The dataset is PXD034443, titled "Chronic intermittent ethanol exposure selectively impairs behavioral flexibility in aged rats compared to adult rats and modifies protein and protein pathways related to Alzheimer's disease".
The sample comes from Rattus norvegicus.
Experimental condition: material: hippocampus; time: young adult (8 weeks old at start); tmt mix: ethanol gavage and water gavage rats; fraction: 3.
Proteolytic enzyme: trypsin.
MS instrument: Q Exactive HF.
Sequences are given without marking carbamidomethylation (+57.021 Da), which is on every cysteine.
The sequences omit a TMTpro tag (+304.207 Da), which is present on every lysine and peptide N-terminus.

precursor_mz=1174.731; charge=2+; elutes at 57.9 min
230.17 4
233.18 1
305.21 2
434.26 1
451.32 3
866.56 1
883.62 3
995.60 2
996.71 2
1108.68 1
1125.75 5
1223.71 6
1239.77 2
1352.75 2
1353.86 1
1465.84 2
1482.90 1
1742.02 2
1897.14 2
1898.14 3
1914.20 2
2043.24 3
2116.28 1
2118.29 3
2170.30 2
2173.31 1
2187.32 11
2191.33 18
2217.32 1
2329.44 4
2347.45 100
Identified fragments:
305.21: intact tag
434.26: b1
451.32: y1
866.56: b2
883.62: y2
995.60: b3
996.71: y3
1108.68: b4
1125.75: y4
1223.71: b5
1352.75: b6
1353.86: y6
1465.84: b7
1482.90: y7
1898.14: b8
Candidates, best first: {"EKELDELKK": "99%"}
Modifications: only the fixed ones
Chemical formula: C81[13C]28H186N16[15N]8O30
Theoretical neutral mass: 2347.4469 Da
Matched intensity: 19%
Backbone bonds with an ion: 8 of 8
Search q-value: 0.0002
Species: Rattus norvegicus